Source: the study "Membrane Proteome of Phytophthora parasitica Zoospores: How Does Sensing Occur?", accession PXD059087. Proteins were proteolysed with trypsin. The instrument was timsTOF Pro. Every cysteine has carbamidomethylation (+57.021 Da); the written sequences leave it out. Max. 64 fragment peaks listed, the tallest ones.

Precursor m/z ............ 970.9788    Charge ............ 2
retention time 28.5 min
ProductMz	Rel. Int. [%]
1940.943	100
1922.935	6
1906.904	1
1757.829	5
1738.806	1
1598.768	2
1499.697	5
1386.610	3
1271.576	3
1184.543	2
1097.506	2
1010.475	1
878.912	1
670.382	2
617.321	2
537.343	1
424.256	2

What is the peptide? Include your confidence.
ALGTVLDSSSTYEAFSHR, secure, 99%

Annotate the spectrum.
y5+ 617.321; y8+ 1010.475; y9+ 1097.506; y10+ 1184.543; y11+ 1271.576; y12+ 1386.610; y13+ 1499.697; y14+ 1598.768; y16++ 878.912; b7+ 670.382; y16-H2O+ 1738.806; b5-H2O+ 424.256; b6-H2O+ 537.343; precursor+ 1940.943

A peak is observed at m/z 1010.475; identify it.
You are looking at y8+ at m/z 1010.475, which corresponds to the last 8 residues (TYEAFSHR), charge 1+.